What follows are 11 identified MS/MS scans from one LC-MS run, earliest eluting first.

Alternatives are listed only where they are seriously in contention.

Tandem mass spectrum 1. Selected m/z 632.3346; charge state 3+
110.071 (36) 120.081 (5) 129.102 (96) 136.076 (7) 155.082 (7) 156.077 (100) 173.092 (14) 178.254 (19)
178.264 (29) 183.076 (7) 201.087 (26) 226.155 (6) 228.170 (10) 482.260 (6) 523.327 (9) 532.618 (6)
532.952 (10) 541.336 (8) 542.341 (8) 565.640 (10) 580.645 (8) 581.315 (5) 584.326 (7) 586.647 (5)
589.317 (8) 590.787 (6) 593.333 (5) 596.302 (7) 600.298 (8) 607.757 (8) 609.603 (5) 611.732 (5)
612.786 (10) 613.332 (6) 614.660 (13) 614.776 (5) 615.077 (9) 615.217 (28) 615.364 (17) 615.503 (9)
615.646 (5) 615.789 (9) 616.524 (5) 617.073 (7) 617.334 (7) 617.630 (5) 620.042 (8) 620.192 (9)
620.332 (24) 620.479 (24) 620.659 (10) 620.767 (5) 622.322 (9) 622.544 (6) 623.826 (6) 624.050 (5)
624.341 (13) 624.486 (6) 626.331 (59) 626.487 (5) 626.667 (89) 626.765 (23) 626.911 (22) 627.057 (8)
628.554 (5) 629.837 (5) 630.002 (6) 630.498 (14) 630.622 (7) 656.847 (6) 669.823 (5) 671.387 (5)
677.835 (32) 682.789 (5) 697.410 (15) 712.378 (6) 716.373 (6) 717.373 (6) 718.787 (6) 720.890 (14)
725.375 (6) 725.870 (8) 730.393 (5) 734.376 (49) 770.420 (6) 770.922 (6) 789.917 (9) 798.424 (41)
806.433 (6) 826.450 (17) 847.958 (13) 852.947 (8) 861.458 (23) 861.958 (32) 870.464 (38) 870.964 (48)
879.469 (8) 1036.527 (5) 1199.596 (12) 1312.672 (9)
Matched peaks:
156.077	y1
626.667	prec-H2O^3+ M+1
626.331	prec-H2O^3+
870.964	b15^2+ M+1
798.424	y13^2+
870.464	b15^2+
110.071	imm H
677.835	y11^2+
861.958	b15-H2O^2+ M+1
201.087	b2
861.458	b15-H2O^2+
826.450	y7
697.410	y6
173.092	a2
847.958	y14^2+
532.952	y13^3+ M+1
565.640	y14^3+
228.170	internal VK
523.327	b5-H2O
789.917	y13-NH3^2+
589.317	y15^3+
725.870	b12-NH3^2+
541.336	b5
596.302	y10^2+
183.076	b2-H2O
584.326	y5
136.076	imm Y
532.618	y13^3+
590.787	b10-H2O^2+
482.260	y8^2+
Shortlist:
1. EAVKLYNNHEIRSGKH, 99%
Modifications: none; Elemental formula: C82H131N27O25; Monoisotopic mass: 1893.9809 Da; Share of listed intensity explained: 48%; Backbone bonds with an ion: 10 of 15; Protein: Heterogeneous nuclear ribonucleoprotein Q (SYNCRIP, O60506); Protein positions: 218-233; Order not fixed by the main ion series: K4-L5, R12-K15

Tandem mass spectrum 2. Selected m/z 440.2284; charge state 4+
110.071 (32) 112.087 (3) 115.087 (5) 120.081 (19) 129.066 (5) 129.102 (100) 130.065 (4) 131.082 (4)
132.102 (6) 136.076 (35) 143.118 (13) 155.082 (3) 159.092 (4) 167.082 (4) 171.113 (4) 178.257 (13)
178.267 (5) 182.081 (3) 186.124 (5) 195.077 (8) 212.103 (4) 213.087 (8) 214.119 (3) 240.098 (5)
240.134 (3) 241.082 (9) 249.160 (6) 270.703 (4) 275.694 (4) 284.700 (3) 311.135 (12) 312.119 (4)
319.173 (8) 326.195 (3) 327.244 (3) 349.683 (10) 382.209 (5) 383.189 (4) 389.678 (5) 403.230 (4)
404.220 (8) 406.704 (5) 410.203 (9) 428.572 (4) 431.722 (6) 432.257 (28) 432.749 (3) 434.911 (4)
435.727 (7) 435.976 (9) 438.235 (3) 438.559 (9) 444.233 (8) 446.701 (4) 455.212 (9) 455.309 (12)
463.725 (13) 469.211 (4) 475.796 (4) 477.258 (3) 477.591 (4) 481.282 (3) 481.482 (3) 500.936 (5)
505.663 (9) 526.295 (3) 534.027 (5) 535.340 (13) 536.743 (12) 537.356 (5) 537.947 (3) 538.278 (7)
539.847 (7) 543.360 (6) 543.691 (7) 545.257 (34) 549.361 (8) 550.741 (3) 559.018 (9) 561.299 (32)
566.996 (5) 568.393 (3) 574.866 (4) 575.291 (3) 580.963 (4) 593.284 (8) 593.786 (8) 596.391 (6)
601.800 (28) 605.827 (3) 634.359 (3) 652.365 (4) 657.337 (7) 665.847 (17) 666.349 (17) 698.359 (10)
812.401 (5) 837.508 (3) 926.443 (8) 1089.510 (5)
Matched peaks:
136.076	imm Y
545.257	y9^2+
561.299	y5
110.071	imm H
601.800	y10^2+
432.257	y4
666.349	y11^2+ M+1
665.847	y11^2+
143.118	internal AV-CO
463.725	y8^2+
311.135	b3-H2O
536.743	y9-NH3^2+
349.683	y6^2+
698.359	y6
410.203	b4-H2O
435.976	prec-NH3^4+
455.212	y8-NH3^2+
241.082	b2-NH3
444.233	y11^3+
593.786	y10-NH3^2+ M+1
926.443	y8
593.284	y10-NH3^2+
319.173	y3
435.727	prec-H2O^4+
657.337	y11-NH3^2+
406.704	y7^2+
812.401	y7
500.936	y13^3+
240.098	b2-H2O
1089.510	y9
312.119	b3-NH3
652.365	b6-NH3
171.113	internal AV
477.591	y12^3+ M+1
326.195	b6-H2O^2+
112.087	imm R-NH3
477.258	y12^3+
Shortlist:
1. QEAVKLYNNHEIRSG, 99%
Modifications: none; Elemental formula: C75H120N24O25; Monoisotopic mass: 1756.8856 Da; Share of listed intensity explained: 50%; Backbone bonds with an ion: 11 of 14; Protein: Heterogeneous nuclear ribonucleoprotein Q (SYNCRIP, O60506); Protein positions: 217-231; Order not fixed by the main ion series: Q1-E2, R13-G15

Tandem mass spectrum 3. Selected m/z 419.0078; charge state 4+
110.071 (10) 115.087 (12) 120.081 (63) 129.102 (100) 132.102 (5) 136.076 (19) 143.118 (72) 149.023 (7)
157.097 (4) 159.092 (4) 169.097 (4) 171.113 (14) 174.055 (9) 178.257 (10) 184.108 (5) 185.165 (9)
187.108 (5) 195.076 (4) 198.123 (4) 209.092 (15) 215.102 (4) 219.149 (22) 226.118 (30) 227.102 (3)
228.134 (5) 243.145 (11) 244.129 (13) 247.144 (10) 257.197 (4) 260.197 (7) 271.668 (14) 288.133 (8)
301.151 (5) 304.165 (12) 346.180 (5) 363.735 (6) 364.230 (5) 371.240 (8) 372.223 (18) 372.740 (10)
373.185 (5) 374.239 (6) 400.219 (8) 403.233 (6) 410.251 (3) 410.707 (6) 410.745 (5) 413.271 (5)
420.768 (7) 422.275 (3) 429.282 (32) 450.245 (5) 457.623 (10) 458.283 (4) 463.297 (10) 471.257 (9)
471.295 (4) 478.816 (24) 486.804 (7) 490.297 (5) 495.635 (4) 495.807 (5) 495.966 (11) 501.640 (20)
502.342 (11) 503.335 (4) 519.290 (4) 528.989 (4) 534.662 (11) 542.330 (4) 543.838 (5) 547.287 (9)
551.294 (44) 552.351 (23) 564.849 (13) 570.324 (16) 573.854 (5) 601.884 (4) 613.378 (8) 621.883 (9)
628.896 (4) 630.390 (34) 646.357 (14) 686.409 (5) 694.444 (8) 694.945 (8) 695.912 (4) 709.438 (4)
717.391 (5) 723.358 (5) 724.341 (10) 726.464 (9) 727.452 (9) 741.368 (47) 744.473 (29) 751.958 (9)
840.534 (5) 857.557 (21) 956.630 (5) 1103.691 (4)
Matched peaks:
129.102	internal GV-CO
143.118	a2
120.081	imm F
630.390	y11^2+
429.282	y7^2+
744.473	y6
478.816	y8^2+
552.351	y9^2+
219.149	internal VF-CO
857.557	y7
501.640	y13^3+
570.324	b6
171.113	b2
244.129	internal DK
304.165	internal GVF
243.145	internal NK
534.662	y14^3+
463.297	y12^3+
372.740	y6^2+
247.144	internal VF
727.452	y6-NH3
751.958	y13^2+
471.257	b5
621.883	y11-NH3^2+
371.240	internal NKK
694.945	y12^2+ M+1
400.219	b8-NH3^2+
694.444	y12^2+
260.197	y2
420.768	y7-NH3^2+
374.239	y3
403.233	internal GVFV
956.630	y8
301.151	internal DKG
187.108	internal VD-CO
543.838	y9-NH3^2+
717.391	b7
840.534	y7-NH3
364.230	y6-NH3^2+
228.134	internal LN
132.102	y1
542.330	a6
601.884	y10^2+
215.102	internal VD
157.097	internal GV
1103.691	y9
257.197	internal KK
Shortlist:
1. AVDKGVFVLNKKNKL, 99%
Modifications: none; Elemental formula: C77H133N21O20; Monoisotopic mass: 1672.0036 Da; Share of listed intensity explained: 60%; Backbone bonds with an ion: 12 of 14; Order not fixed by the main ion series: N10-K12

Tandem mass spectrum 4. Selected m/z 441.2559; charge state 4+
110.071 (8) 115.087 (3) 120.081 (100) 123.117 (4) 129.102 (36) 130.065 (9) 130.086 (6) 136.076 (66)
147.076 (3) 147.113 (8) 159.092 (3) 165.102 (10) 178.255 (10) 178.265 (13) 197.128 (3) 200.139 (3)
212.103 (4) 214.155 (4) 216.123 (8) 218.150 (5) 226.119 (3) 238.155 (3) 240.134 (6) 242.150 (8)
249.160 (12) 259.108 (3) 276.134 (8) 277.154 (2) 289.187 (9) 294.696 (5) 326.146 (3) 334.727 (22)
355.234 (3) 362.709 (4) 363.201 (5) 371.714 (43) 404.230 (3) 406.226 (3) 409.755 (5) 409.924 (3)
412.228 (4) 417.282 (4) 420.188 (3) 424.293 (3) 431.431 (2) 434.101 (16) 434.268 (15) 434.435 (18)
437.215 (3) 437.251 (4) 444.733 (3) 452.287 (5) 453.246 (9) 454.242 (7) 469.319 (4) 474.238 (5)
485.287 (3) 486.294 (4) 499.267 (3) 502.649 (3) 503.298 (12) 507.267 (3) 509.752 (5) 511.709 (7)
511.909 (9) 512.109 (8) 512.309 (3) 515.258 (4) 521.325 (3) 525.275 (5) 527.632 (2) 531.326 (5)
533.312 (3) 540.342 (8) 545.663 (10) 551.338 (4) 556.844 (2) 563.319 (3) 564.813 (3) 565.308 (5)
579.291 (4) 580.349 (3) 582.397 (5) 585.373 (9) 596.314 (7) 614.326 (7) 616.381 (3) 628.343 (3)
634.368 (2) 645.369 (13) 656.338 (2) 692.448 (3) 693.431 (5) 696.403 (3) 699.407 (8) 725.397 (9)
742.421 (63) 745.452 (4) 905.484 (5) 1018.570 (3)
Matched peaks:
120.081	imm F
136.076	imm Y
742.421	y7
371.714	y7^2+
129.102	y1-H2O
645.369	y6
249.160	internal LY-CO
503.298	b4
289.187	y3
725.397	y7-NH3
453.246	y8^2+
147.113	y1
276.134	b2
242.150	internal LQ
454.242	internal PNNK
596.314	internal PNNKAA
130.086	y1-NH3
905.484	y8
531.326	y5
363.201	y7-NH3^2+
565.308	y10-NH3^2+
218.150	y2
525.275	internal PNNKA
212.103	internal PN
417.282	y4
214.155	internal LQ-CO
404.230	b3
485.287	b4-H2O
326.146	internal PNN
355.234	internal LQL
259.108	b2-NH3
1018.570	y9
616.381	b5
444.733	y8-NH3^2+
628.343	y6-NH3
200.139	y2-H2O
277.154	internal LY
Shortlist:
1. FQKVLQLYPNNKAAK, 99%
Modifications: none; Elemental formula: C82H132N22O21; Monoisotopic mass: 1760.9937 Da; Share of listed intensity explained: 58%; Backbone bonds with an ion: 13 of 14; Protein: Peptidyl-prolyl cis-trans isomerase FKBP4 (FKBP4, Q02790); Protein positions: 376-390; Order not fixed by the main ion series: F1-Q2

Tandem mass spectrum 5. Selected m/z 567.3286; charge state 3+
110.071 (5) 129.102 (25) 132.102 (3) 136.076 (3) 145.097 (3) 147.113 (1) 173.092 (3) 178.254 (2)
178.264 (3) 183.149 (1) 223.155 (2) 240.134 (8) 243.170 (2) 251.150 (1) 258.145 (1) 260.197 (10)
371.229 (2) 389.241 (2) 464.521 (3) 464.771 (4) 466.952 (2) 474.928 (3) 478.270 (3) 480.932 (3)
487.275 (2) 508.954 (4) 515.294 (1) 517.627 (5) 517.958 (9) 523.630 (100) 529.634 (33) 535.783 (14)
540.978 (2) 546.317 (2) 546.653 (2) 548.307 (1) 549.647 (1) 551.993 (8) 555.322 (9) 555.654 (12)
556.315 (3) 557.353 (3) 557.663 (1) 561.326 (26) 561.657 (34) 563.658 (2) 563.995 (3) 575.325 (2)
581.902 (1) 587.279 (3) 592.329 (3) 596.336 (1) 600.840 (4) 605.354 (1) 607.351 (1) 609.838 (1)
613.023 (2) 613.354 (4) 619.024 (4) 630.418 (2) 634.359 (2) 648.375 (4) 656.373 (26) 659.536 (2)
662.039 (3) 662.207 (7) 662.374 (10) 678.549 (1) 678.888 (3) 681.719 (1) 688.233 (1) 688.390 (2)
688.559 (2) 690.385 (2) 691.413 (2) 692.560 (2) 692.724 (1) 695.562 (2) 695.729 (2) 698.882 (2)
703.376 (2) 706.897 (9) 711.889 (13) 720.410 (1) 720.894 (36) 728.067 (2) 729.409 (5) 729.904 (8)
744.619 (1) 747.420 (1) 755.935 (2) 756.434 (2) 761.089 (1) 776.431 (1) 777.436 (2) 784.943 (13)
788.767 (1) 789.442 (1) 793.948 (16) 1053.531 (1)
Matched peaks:
720.894	b12^2+
561.657	prec-NH3^3+
656.373	b11^2+
561.326	prec-H2O^3+
535.783	b9^2+
784.943	b13^2+
711.889	b12-H2O^2+
260.197	y2
132.102	y1
145.097	a2
587.279	b5
592.329	b10^2+
557.353	y9^2+
478.270	b8^2+
173.092	b2
243.170	y2-NH3
756.434	y12-NH3^2+ M+1
755.935	y12-NH3^2+
466.952	y11^3+
630.418	y5
371.229	y3-H2O
691.413	y11-NH3^2+
389.241	y3
776.431	b13-NH3^2+
1053.531	b9-NH3
Shortlist:
1. TAEREIVRDIKEKL, 99%
Modifications: none; Elemental formula: C73H130N22O24; Monoisotopic mass: 1698.9628 Da; Share of listed intensity explained: 35%; Backbone bonds with an ion: 9 of 13; Order not fixed by the main ion series: T1-A2, R4-E5, I6-R8

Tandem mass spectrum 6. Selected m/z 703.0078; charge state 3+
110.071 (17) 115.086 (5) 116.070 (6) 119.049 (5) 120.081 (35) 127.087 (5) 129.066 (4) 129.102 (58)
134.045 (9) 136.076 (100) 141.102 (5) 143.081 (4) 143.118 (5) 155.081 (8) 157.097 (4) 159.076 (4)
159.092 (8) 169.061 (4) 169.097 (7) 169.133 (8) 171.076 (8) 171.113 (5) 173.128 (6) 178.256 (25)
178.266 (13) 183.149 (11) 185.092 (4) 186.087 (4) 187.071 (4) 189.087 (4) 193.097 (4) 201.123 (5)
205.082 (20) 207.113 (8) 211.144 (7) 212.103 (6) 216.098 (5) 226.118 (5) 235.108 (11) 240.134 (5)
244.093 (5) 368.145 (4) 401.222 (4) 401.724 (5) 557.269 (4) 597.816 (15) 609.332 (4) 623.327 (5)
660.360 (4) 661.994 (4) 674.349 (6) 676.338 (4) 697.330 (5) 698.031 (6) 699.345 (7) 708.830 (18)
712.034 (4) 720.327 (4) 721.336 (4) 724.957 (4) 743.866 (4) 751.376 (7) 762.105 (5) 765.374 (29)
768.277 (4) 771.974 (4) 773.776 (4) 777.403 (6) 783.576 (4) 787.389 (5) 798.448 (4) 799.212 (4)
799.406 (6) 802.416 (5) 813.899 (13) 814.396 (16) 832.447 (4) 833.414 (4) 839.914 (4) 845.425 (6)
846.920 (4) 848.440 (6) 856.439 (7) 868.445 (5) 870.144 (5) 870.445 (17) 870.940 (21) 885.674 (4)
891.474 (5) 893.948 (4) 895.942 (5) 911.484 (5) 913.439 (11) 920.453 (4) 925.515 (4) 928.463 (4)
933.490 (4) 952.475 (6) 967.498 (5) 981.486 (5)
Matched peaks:
136.076	imm Y
120.081	imm F
765.374	b13^2+
870.940	b15^2+ M+1
205.082	y2
708.830	b12^2+
870.445	b15^2+
110.071	imm H
814.396	b14^2+ M+1
813.899	b14^2+
134.045	y1
216.098	a2
244.093	b2
697.330	prec-NH3^3+
839.914	y14^2+
920.453	b8
833.414	b7
368.145	y3
557.269	b5
187.071	y2-H2O
720.327	b6
Shortlist:
1. NEKGQYISPFHDIPIYAD, 99%
Modifications: none; Elemental formula: C97H139N23O30; Monoisotopic mass: 2106.0058 Da; Share of listed intensity explained: 40%; Backbone bonds with an ion: 12 of 17; Protein: Inorganic pyrophosphatase (PPA1, Q15181); Protein positions: 23-40; Order not fixed by the main ion series: N1-E2, K3-G4, P9-D12

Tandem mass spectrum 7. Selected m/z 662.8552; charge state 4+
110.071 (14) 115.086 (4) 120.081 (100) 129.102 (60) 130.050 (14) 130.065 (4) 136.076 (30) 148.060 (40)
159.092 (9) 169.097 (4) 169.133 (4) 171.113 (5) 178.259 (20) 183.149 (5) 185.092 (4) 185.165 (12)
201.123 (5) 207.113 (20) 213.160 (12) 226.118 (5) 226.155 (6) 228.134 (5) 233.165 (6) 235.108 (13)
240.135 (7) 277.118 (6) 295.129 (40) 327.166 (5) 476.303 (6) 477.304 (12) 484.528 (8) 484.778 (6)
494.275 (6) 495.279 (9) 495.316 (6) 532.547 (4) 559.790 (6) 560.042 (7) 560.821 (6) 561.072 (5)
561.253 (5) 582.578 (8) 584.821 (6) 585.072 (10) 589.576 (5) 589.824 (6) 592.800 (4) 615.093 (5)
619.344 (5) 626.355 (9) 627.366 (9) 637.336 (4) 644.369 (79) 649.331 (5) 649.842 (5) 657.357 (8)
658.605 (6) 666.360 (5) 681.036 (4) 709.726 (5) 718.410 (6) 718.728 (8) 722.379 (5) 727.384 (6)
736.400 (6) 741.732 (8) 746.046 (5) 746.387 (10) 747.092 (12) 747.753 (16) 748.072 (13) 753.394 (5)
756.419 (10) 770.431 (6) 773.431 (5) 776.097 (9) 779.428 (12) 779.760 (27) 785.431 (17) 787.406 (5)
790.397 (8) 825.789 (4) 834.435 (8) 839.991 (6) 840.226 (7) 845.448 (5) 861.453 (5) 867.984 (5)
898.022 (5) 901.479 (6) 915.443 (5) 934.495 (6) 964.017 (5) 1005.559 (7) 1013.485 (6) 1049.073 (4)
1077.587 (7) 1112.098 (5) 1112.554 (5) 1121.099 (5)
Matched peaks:
120.081	imm F
148.060	y1
295.129	y2
785.431	b21^3+
130.050	b1
756.419	b20^3+
718.728	b19^3+
1077.587	b19^2+
240.135	b2-H2O
277.118	y2-H2O
658.605	prec-NH3^4+
722.379	y7
915.443	b8
228.134	internal IGG
327.166	b3-H2O
561.253	b5
964.017	b16^2+
1049.073	b18^2+
Shortlist:
1. [+42.0106]-SKSESPKEPEQLRKLFIGGLSFE, 90%
Modifications: acetylation on the N-terminus; Elemental formula: C119H190N30O38; Monoisotopic mass: 2647.3857 Da; Share of listed intensity explained: 28%; Backbone bonds with an ion: 9 of 22; Order not fixed by the main ion series: K2-S5, P6-E8, P9-F16, I17-G18

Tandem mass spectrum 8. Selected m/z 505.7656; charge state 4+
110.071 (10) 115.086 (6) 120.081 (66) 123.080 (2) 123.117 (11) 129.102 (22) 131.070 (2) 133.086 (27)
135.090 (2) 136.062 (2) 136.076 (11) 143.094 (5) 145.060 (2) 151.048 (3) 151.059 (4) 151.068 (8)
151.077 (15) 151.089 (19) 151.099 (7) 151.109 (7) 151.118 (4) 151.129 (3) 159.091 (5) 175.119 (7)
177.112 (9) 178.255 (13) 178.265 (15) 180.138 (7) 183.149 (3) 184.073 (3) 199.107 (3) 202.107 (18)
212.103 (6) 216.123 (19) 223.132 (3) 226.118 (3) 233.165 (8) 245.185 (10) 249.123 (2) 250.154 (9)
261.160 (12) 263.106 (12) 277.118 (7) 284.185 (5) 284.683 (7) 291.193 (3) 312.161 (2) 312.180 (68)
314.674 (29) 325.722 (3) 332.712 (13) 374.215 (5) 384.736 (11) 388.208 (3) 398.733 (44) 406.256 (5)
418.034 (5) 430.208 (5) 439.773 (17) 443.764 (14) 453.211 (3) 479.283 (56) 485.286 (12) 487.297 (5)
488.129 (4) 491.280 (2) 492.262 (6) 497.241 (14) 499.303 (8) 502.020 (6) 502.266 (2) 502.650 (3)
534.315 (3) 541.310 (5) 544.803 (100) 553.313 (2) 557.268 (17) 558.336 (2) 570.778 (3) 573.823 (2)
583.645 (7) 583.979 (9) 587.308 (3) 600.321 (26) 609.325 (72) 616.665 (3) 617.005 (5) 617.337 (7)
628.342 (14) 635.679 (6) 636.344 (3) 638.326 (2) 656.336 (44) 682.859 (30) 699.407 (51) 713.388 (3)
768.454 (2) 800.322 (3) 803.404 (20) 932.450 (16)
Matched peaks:
544.803	y10^2+
609.325	y11^2+
120.081	imm F
479.283	y9^2+
656.336	b6
682.859	y12^2+
600.321	y11-H2O^2+
803.404	b7
557.268	b5
932.450	b8
443.764	y8^2+
628.342	a6
583.979	y15^3+ M+1
583.645	y15^3+
175.119	y1
617.337	y16^3+ M+2
277.118	internal FE
635.679	y17^3+
541.310	y5-NH3
617.005	y16^3+ M+1
487.297	y4
374.215	y3
616.665	y16^3+
249.123	internal FE-CO
638.326	b6-H2O
145.060	a2
558.336	y5
768.454	y7-NH3
Shortlist:
1. DGVREVFEMATRAALQAR, 99%
Modifications: none; Elemental formula: C85H142N28O27S; Monoisotopic mass: 2019.0320 Da; Share of listed intensity explained: 45%; Backbone bonds with an ion: 13 of 17; Protein: Transforming protein RhoA (RHOA, P61586); Protein positions: 165-182; Order not fixed by the main ion series: R4-E5, T11-A13, Q16-A17

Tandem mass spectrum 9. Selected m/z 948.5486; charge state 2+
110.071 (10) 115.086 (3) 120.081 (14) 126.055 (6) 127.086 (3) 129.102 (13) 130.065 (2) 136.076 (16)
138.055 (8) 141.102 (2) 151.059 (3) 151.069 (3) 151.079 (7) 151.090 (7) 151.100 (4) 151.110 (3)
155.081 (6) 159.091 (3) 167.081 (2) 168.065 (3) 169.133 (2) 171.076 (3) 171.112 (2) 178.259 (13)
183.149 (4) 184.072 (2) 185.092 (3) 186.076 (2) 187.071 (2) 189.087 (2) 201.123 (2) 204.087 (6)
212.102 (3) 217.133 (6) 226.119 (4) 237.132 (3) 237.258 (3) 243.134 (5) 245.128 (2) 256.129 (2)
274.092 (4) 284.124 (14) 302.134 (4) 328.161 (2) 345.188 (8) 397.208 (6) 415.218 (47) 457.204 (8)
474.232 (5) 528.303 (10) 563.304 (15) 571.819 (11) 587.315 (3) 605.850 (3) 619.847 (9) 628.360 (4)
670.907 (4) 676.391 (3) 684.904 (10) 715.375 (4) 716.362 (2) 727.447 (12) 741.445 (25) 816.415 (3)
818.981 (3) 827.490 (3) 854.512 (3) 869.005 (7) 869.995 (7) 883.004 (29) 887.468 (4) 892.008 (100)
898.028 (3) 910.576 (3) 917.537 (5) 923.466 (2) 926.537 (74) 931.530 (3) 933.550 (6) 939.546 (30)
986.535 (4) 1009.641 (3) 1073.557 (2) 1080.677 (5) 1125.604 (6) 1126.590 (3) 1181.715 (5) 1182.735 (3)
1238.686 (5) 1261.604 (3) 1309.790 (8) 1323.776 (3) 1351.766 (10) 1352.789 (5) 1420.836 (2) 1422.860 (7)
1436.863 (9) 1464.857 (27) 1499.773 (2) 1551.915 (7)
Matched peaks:
415.218	y4
939.546	prec-H2O^2+
883.004	b16^2+
1464.857	b13-NH3
741.445	b13^2+
563.304	b10-NH3^2+
284.124	internal PGE
571.819	b10^2+
1351.766	b12-NH3
528.303	y5
684.904	b12^2+
619.847	b11-NH3^2+
345.188	b3
1309.790	y12
457.204	b4-NH3
1551.915	y14
1422.860	y13
155.081	internal PG
397.208	y4-H2O
1125.604	b10-NH3
1238.686	b11-NH3
474.232	b4
1080.677	y10
243.134	y2-H2O
1181.715	y11
628.360	b11^2+
986.535	b9
715.375	b6
887.468	b8
854.512	y15^2+
898.028	y16^2+
1009.641	y9
676.391	b12-NH3^2+
587.315	b5
816.415	b7
910.576	y8
127.086	internal PG-CO
171.076	b2-H2O
328.161	b3-NH3
189.087	b2
171.112	internal AV
187.071	internal GE
Shortlist:
1. TSREIQTAVRLLLPGEL, 99%
Modifications: none; Elemental formula: C83H146N24O26; Monoisotopic mass: 1895.0840 Da; Share of listed intensity explained: 46%; Backbone bonds with an ion: 14 of 16; Order not fixed by the main ion series: P14-E16

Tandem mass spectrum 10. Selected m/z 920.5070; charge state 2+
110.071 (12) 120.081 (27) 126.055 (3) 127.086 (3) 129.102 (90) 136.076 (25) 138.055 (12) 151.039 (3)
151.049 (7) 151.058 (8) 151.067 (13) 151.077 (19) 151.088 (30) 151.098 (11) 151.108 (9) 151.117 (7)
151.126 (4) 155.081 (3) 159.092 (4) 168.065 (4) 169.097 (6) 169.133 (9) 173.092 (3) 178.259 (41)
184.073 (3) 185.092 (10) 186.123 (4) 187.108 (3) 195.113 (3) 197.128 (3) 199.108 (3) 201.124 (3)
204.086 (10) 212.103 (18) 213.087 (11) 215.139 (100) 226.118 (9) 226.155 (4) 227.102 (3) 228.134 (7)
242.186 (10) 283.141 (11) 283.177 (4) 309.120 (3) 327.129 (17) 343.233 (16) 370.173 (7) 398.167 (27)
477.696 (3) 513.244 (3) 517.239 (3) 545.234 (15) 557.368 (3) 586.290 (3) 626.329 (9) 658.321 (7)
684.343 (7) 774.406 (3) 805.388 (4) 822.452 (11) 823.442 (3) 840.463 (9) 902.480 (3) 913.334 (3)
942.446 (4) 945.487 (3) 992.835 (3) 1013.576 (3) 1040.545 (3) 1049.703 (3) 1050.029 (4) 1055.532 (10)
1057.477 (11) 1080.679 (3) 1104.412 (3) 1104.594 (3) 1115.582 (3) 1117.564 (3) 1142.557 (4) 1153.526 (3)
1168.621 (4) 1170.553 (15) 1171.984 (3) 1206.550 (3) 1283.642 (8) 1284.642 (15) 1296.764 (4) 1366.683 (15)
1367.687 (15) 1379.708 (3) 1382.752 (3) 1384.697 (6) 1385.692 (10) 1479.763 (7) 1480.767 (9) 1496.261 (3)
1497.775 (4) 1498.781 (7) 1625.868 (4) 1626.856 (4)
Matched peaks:
215.139	y2
120.081	imm F
398.167	b4
327.129	b3
343.233	y3
545.234	b5
1367.687	b12-H2O M+1
1366.683	b12-H2O
1170.553	b10
110.071	imm H
283.141	internal PNA
1057.477	b9
213.087	b2
185.092	a2
1385.692	b12 M+1
1480.767	b13-H2O M+1
1283.642	b11
1479.763	b13-H2O
1498.781	b13 M+1
370.173	a4
658.321	b6
1384.697	b12
1497.775	b13
805.388	b7
1142.557	a10
1625.868	b14
1153.526	b10-NH3
517.239	a5
513.244	internal LFDH
557.368	y5
309.120	b3-H2O
197.128	y2-H2O
Shortlist:
1. DPNAFLFDHLLTLKPV, 99%
Modifications: none; Elemental formula: C88H134N20O23; Monoisotopic mass: 1838.9931 Da; Share of listed intensity explained: 42%; Backbone bonds with an ion: 12 of 15; Protein: Eukaryotic translation initiation factor 3 subunit M (EIF3M, Q7L2H7); Protein positions: 214-229; Order not fixed by the main ion series: D1-P2, D8-H9, P15-V16

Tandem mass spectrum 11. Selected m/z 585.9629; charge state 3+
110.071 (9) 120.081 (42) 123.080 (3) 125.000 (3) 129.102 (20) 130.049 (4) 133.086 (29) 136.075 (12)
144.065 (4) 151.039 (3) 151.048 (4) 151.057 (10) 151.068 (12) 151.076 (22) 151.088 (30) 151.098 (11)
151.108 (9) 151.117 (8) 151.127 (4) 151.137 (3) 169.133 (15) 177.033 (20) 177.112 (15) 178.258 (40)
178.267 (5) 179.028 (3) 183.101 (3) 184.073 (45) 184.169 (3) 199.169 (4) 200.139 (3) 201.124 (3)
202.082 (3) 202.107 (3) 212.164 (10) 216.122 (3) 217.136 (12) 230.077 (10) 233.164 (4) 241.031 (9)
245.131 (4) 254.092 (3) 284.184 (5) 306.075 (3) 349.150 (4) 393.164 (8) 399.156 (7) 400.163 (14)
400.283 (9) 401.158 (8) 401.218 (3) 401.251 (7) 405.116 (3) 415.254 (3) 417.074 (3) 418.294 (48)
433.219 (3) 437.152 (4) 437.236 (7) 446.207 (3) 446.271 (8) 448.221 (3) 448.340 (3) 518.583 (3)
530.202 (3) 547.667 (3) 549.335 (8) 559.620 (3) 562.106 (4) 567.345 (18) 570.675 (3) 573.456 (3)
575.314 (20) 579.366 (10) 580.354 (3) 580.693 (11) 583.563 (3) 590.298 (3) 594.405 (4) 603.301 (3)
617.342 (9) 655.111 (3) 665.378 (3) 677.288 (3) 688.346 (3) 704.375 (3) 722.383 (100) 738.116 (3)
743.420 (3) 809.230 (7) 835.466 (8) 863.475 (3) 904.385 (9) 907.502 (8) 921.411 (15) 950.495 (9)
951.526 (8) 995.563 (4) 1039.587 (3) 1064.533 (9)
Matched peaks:
722.383	y6
120.081	imm F
575.314	y5
921.411	b8
217.136	a2
904.385	b8-NH3
1064.533	y9
950.495	y8
446.271	y4
835.466	y7
349.150	internal NSF
245.131	b2
704.375	y6-H2O
446.207	b4
448.221	internal NSFV
433.219	internal FER
Shortlist:
1. IMNSFVNDIFERIAS, 99%
Modifications: none; Elemental formula: C78H122N20O24S; Monoisotopic mass: 1754.8662 Da; Share of listed intensity explained: 27%; Backbone bonds with an ion: 8 of 14; Order not fixed by the main ion series: I1-M2, N3-S4, F5-V6, R12-S15

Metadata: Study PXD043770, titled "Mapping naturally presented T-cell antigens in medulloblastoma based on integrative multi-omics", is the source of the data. Organism: Homo sapiens. Undigested sample; no protease applied. Note that the data were acquired on Orbitrap Fusion Lumos with HCD fragmentation.